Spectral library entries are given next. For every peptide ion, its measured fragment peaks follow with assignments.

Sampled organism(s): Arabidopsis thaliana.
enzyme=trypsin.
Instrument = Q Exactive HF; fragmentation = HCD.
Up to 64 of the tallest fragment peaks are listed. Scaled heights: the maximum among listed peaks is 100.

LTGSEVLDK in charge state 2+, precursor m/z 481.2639
mz 120.081 abund 6
mz 125.107 abund 18
mz 127.050 abund 6
mz 129.102 abund 22 y1-H2O
mz 130.050 abund 52
mz 130.065 abund 5
mz 130.086 abund 15 y1-NH3
mz 136.075 abund 29
mz 142.122 abund 61
mz 145.061 abund 5
mz 147.076 abund 35
mz 147.112 abund 34 y1
mz 148.075 abund 12
mz 152.107 abund 33
mz 159.076 abund 6
mz 159.091 abund 10
mz 169.133 abund 20
mz 171.091 abund 10
mz 175.118 abund 9
mz 187.144 abund 100 a2
mz 197.128 abund 10 b2-H2O
mz 201.123 abund 9
mz 213.087 abund 4
mz 213.159 abund 5
mz 215.139 abund 32 b2
mz 217.081 abund 14
mz 219.148 abund 17
mz 226.120 abund 9
mz 229.117 abund 16
mz 235.107 abund 5
mz 235.144 abund 13
mz 241.082 abund 26
mz 244.129 abund 6 y2-H2O
mz 247.143 abund 41
mz 256.091 abund 40 GSE-H2O internal
mz 257.124 abund 25
mz 258.108 abund 15
mz 262.139 abund 71 y2
mz 273.134 abund 15
mz 274.102 abund 52 GSE internal
mz 275.138 abund 46
mz 298.138 abund 5 SEV-H2O internal
mz 301.129 abund 14
mz 316.150 abund 13 SEV internal
mz 339.130 abund 5
mz 345.176 abund 19
mz 355.160 abund 5
mz 357.140 abund 21
mz 367.124 abund 5
mz 373.171 abund 38 GSEV internal
mz 375.152 abund 18 TGSE internal
mz 375.223 abund 74 y3
mz 377.179 abund 5
mz 385.137 abund 5
mz 389.180 abund 48
mz 456.207 abund 17
mz 474.220 abund 14
mz 474.291 abund 33 y4
mz 547.260 abund 8
mz 575.259 abund 5
mz 690.366 abund 14 y6
mz 747.385 abund 67 y7
mz 848.432 abund 55 y8
mz 858.415 abund 5
Conf.: firm

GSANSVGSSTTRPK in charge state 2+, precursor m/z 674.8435
mz 127.050 abund 2 b2-H2O
mz 145.061 abund 13 b2
mz 153.066 abund 4
mz 186.087 abund 7 AN internal
mz 197.056 abund 3
mz 198.087 abund 18 b3-H2O
mz 202.083 abund 6 NS internal
mz 244.165 abund 12 y2
mz 255.108 abund 4 SAN-H2O internal
mz 267.106 abund 3
mz 273.118 abund 5 SAN internal
mz 285.118 abund 4
mz 354.140 abund 7
mz 399.165 abund 4 b5-H2O
mz 435.674 abund 5
mz 453.212 abund 6
mz 471.216 abund 4
mz 590.288 abund 16
mz 689.386 abund 14 y6
mz 705.354 abund 7
mz 776.422 abund 15 y7
mz 798.410 abund 5
mz 815.435 abund 14 y8-H2O
mz 833.444 abund 100 y8
mz 932.510 abund 28 y9
mz 1019.548 abund 14 y10
mz 1133.583 abund 6 y11
Conf.: firm

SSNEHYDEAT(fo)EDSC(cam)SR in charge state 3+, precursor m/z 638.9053
mz 129.066 abund 15
mz 130.050 abund 5
mz 133.043 abund 8 C(cam) immonium
mz 136.076 abund 45 Y immonium
mz 147.076 abund 25 a2
mz 155.082 abund 8
mz 157.061 abund 5 b2-H2O
mz 158.092 abund 8 y1-NH3
mz 173.092 abund 7 EA-CO internal
mz 175.071 abund 18 b2
mz 175.119 abund 27 y1
mz 199.071 abund 6
mz 201.087 abund 7 EA internal
mz 213.087 abund 23
mz 217.082 abund 6 DE-CO internal
mz 221.090 abund 12
mz 227.066 abund 7 DE-H2O internal
mz 241.081 abund 12
mz 245.076 abund 6 DE internal
mz 245.124 abund 9 y2-NH3
mz 246.156 abund 6
mz 248.070 abund 6 SC(cam) internal
mz 249.098 abund 7 EH-H2O internal
mz 262.151 abund 24 y2
mz 267.109 abund 10 EH internal
mz 273.134 abund 7
mz 356.108 abund 9
mz 359.239 abund 9
mz 363.141 abund 5 NEH-H2O internal
mz 376.221 abund 6
mz 381.151 abund 12 NEH internal
mz 398.145 abund 6
mz 405.153 abund 8 y3-NH3
mz 416.155 abund 10 HYD internal
mz 422.181 abund 24 y3
mz 491.200 abund 8 y4-H2O
mz 492.187 abund 7 y4-NH3
mz 509.214 abund 100 y4
mz 527.224 abund 13 a5
mz 537.205 abund 6 b5-H2O
mz 545.199 abund 11 EHYD internal
mz 555.216 abund 22 b5
mz 606.230 abund 8 y5-H2O
mz 607.214 abund 6 y5-NH3
mz 624.240 abund 91 y5
mz 659.241 abund 9
mz 667.341 abund 5
mz 690.285 abund 7 a6
mz 718.276 abund 13 b6
mz 735.270 abund 16 y6-H2O
mz 753.281 abund 40 y6
mz 782.373 abund 6
mz 788.283 abund 8
mz 833.305 abund 27 b7
mz 836.315 abund 12
mz 846.308 abund 6
mz 852.422 abund 12
mz 864.312 abund 30 y7-H2O
mz 882.325 abund 18 y7
mz 934.344 abund 6
mz 953.359 abund 7 y8
mz 962.347 abund 27 b8
mz 1033.383 abund 8 b9
mz 1116.421 abund 9
Conf.: good

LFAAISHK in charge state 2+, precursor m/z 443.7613
mz 120.081 abund 100 F immonium
mz 123.080 abund 4
mz 125.059 abund 2
mz 127.039 abund 3
mz 129.102 abund 11 y1-H2O
mz 130.086 abund 5 y1-NH3
mz 133.086 abund 16
mz 136.075 abund 5
mz 136.086 abund 2
mz 147.113 abund 7 y1
mz 153.054 abund 8
mz 156.077 abund 7
mz 164.082 abund 2
mz 168.101 abund 5
mz 175.096 abund 2
mz 175.119 abund 9
mz 177.112 abund 4
mz 179.093 abund 3
mz 182.118 abund 2
mz 185.128 abund 2 AI internal
mz 191.117 abund 7 FA-CO internal
mz 197.103 abund 6 SH-CO internal
mz 198.112 abund 4
mz 200.128 abund 5
mz 201.125 abund 5 IS internal
mz 207.087 abund 2 SH-H2O internal
mz 215.091 abund 2
mz 215.139 abund 4
mz 219.112 abund 6 FA internal
mz 225.098 abund 28 SH internal
mz 225.121 abund 2
mz 233.164 abund 65 a2
mz 235.119 abund 4
mz 243.109 abund 4
mz 243.133 abund 5
mz 256.165 abund 2 AAI internal
mz 259.117 abund 2
mz 261.159 abund 20 b2
mz 266.160 abund 15 y2-H2O
mz 284.171 abund 24 y2
mz 290.150 abund 6 FAA internal
mz 303.176 abund 2
mz 320.173 abund 2 ISH-H2O internal
mz 332.196 abund 2 b3
mz 338.183 abund 2 ISH internal
mz 348.201 abund 5
mz 353.191 abund 8 y3-H2O
mz 361.197 abund 5
mz 371.203 abund 28 y3
mz 373.207 abund 4
mz 409.220 abund 4 AISH internal
mz 426.236 abund 9
mz 452.262 abund 8
mz 462.244 abund 6
mz 470.250 abund 6
mz 480.254 abund 5
mz 484.287 abund 9 y4
mz 498.267 abund 5
mz 555.323 abund 14 y5
mz 608.348 abund 4 y6-H2O
mz 626.262 abund 2
mz 626.361 abund 33 y6
mz 731.397 abund 3
mz 773.428 abund 12 y7
Conf.: firm